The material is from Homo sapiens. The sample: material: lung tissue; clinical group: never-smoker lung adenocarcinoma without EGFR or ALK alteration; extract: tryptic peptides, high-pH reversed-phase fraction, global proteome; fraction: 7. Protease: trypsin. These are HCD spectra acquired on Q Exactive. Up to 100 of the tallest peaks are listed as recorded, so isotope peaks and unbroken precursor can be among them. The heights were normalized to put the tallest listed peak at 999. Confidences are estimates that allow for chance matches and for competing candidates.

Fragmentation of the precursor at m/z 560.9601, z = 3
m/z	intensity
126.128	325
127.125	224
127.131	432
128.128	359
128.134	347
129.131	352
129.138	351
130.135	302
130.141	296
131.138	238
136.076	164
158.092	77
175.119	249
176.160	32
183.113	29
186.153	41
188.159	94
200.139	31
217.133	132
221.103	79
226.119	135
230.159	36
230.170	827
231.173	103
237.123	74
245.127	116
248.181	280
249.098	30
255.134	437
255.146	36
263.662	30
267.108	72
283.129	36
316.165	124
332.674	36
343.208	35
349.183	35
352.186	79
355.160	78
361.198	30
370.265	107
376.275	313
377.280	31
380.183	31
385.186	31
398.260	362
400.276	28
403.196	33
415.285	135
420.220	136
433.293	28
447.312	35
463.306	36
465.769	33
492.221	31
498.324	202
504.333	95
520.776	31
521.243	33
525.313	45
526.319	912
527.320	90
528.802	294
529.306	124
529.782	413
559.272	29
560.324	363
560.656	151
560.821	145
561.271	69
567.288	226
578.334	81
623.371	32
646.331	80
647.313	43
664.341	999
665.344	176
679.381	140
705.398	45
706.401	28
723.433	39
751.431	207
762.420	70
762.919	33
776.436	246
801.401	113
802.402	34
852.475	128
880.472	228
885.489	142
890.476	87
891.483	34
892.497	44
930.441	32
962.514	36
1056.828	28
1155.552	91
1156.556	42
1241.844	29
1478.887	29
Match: (tmt)-PAQPQEHPFASSR
Assignment confidence: near certain
Also possible: n/a
Modifications: a TMT 6/10/11-plex tag on the N-terminus
Theoretical neutral mass: 1679.8583 Da
Mass error: +0.1 ppm
Matched intensity: 65%
Bond coverage: 10 of 12
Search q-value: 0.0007
Organism: Homo sapiens
Observed mass: 1679.858 Da
Residues the ladder does not order: P1-A2
Interpreted peaks: y6 = 664.34, b3 = 526.32, whole tag = 230.17, tag reporter = 127.13, b2 = 398.26, tag reporter = 128.13, tag reporter = 129.13, tag reporter = 129.14, tag reporter = 128.13, tag reporter = 126.13, tag reporter = 130.14, tag reporter = 130.14, y1 = 175.12, tag reporter = 131.14, b6 = 880.47, y5 = 567.29, tag reporter = 127.13, b5 = 751.43, a3 = 498.32, y6 M+1 = 665.34, y4 = 420.22, internal QP = 226.12, a6 = 852.48, internal PFA = 316.17, y2-NH3 = 245.13, y7 = 801.40, a2 = 370.27, whole tag M+1 = 231.17, y10 = 1155.55, b3 M+1 = 527.32, y6-H2O = 646.33, internal PQE = 355.16, y1-NH3 = 158.09, internal EH = 267.11, y6-NH3 = 647.31, y10 M+1 = 1156.56, a5 = 723.43, y6^2 = 332.67, y3 = 349.18, y7 M+1 = 802.40, y9-NH3^2 = 521.24, y4-NH3 = 403.20, b4 = 623.37, y8 = 930.44, internal PQEH = 492.22, internal EH-H2O = 249.10